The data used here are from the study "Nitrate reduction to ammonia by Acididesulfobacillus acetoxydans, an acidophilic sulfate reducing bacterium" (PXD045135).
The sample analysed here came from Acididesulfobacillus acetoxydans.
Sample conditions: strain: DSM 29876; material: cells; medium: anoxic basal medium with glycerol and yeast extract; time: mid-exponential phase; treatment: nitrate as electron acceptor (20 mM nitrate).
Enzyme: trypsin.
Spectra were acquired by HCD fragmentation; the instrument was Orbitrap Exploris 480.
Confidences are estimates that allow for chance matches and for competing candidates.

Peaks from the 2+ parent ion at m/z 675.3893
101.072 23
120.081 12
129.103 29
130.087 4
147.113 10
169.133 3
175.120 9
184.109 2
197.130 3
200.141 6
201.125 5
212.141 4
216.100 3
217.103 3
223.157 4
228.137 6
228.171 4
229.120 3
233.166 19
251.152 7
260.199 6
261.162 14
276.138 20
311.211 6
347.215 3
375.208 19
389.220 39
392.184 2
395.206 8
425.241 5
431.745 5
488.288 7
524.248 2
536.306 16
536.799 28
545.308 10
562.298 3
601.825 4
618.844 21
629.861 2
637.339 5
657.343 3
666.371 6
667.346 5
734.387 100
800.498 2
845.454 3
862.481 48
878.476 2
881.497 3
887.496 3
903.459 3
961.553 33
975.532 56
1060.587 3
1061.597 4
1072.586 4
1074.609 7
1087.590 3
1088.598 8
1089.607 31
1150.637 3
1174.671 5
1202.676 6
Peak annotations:
101.072	Imm-Q
120.081	Imm-F
175.120	y1
200.141	internal-QV-CO
228.137	internal-QV
228.171	internal-VK
233.166	a2
261.162	b2
276.138	internal-FQ
389.220	b3
395.206	y3
431.745	y7 2+
488.288	b4
524.248	y4
536.306	y9-H2O 2+
536.799	y9-NH3 2+
545.308	y9 2+
618.844	y10 2+
637.339	y5
734.387	y6
845.454	y7-NH3
862.481	y7
961.553	y8
1072.586	y9-NH3
1089.607	y9
Likeliest peptide: LFQVKPLEGYR - 0.99
Modified residues: none
Chemical formula: C64H100N16O16
Explained intensity: 65%
Bond coverage: 9 of 10
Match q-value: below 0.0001
Source protein: DUF2442 domain-containing protein (DEACI_1795, A0A8S0WFK8)
Location: 5-15
Protein's organism: Acididesulfobacillus acetoxydans
Measured neutral mass: 1348.764 Da